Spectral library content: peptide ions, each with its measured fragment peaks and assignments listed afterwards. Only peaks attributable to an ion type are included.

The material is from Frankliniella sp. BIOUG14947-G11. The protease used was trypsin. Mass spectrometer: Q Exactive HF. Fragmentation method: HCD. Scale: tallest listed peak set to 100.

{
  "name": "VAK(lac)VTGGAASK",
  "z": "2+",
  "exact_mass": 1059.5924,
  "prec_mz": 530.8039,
  "m_z": [591.310,690.378,371.229,890.494,490.261,143.118,445.751,272.161,272.196,171.113,961.529,129.102,300.192,234.145,481.268,230.113,147.113,343.235,130.086,573.302,305.182,433.240,672.370,212.104,353.216],
  "int": [100,81,72,39,24,24,20,19,19,17,14,12,11,9,8,7,6,5,5,5,4,4,4,4,4],
  "label": ["y7+","y8+","b3+","y9+","y6+","a2+","y9++","int. AK(lac)","int. K(lac)V-CO","b2+","y10+","y1-H2O+","int. K(lac)V","y2+","y10++","int. AAS","y1+","a3+","y1-NH3+","y7-H2O+","y3+","y5+","y8-H2O+","int. AAS-H2O","b3-H2O+"]
}
Reliability: 0.90

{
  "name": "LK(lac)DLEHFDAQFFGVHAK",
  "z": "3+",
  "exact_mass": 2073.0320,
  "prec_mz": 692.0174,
  "m_z": [110.071,120.081,880.921,805.435,535.760,314.207,129.102,658.365,980.979,511.299,1119.556,1266.620,702.346,1004.532,823.408,495.220,872.411,297.182,635.310,355.210,1141.548,808.423,201.123,147.113],
  "int": [100,88,71,51,46,43,40,39,39,37,36,33,26,26,26,22,21,21,20,19,19,18,16,14],
  "label": ["imm(H)","imm(F)","y15++","y7+","b8++","b2+","y1-H2O+","y6+","y16++","y5+","y10+","y11+","y12++","y9+","y14++","int. DLEH","y15-NH3++","b2-NH3+","b10++","y3+","b9+","b6+","y2-NH3+","y1+"]
}
Reliability: 0.90

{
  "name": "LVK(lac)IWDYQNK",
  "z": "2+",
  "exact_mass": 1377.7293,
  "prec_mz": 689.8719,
  "m_z": [853.381,413.275,966.465,185.164,1166.581,286.212,552.275,667.301,213.159,583.794,314.207,261.155,300.192,129.102,389.214,395.265,371.204,136.075,147.112,836.354,526.361,292.128,372.188,407.154],
  "int": [100,75,72,63,59,32,23,21,16,13,12,11,11,9,8,6,6,6,5,5,5,4,4,4],
  "label": ["y6+","b3+","y7+","a2+","y8+","int. K(lac)I-CO","y4+","y5+","b2+","y8++","int. K(lac)I","y2+","int. VK(lac)","y1-H2O+","y3+","b3-H2O+","y3-H2O+","imm(Y)","y1+","y6-NH3+","b4+","int. YQ","y3-NH3+","int. DYQ"]
}
Reliability: 0.90